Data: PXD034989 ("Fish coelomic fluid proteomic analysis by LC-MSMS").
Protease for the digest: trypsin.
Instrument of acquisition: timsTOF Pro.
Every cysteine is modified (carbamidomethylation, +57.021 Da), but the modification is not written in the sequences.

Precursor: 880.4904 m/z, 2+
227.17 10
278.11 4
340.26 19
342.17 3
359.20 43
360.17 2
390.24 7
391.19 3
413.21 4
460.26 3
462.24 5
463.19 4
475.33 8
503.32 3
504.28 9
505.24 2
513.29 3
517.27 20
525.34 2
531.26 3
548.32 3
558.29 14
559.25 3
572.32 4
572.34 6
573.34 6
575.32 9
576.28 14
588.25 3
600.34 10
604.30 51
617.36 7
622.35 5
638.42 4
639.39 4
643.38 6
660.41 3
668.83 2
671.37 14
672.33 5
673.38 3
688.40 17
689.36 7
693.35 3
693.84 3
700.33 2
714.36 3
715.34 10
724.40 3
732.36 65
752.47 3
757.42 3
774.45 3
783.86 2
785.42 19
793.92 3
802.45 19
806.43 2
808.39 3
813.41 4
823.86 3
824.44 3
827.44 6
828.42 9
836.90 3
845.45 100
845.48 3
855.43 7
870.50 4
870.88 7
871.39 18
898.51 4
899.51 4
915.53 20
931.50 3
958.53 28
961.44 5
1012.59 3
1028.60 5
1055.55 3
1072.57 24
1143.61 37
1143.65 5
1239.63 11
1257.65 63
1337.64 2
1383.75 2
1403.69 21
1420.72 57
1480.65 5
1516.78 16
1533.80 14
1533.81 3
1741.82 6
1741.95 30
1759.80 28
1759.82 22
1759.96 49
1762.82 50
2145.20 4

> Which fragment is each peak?
845.45,y8
732.36,y7
1257.65,y12
1420.72,y13
604.30,y6
1759.96,prec
359.20,y3
1403.69,y13-NH3
915.53,b8
517.27,y5
340.26,b3
1516.78,y14-NH3
558.29,y10 2+
1239.63,y12-H2O
227.17,b2
715.34,y7-NH3
828.42,y8-NH3
475.33,a4
390.24,int LIY
827.44,y8-H2O
622.35,b11 2+
1028.60,b9
898.51,b8-NH3
1533.81,y14
460.26,y4
503.32,b4
342.17,y3-NH3
714.36,y7-H2O
1383.75,b13-H2O

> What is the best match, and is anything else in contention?
LLIYAANRLQSGTPSR (0.99)